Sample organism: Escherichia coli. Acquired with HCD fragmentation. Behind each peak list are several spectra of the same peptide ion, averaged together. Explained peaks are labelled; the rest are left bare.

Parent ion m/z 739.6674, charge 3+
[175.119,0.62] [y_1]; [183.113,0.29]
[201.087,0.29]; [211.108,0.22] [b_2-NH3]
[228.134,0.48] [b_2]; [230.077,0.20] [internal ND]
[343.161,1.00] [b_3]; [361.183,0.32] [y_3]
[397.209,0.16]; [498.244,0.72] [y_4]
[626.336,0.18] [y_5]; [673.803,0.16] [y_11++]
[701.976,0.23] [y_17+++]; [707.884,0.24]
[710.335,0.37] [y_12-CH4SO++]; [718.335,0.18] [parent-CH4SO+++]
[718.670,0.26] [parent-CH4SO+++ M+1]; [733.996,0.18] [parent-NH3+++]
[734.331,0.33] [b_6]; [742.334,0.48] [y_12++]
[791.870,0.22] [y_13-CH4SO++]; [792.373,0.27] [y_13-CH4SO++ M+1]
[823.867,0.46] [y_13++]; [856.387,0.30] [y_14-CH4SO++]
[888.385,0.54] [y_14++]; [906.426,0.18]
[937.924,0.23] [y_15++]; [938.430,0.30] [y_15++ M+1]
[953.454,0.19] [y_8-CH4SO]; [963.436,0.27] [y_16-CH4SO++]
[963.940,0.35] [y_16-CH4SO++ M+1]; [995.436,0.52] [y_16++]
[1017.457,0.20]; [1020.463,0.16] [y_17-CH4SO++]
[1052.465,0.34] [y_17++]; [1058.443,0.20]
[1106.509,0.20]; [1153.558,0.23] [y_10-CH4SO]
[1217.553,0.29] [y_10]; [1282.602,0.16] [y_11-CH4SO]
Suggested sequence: LNDVEYHESIDEM(+15.99)KHADR
Est. probability: 0.99
Calculated monoisotopic mass: 2215.9804 Da
Bond coverage: 12 of 17
Protein: Bacterioferritin (bfr, P0ABD3)
Residues: 40-57
Organism: Escherichia coli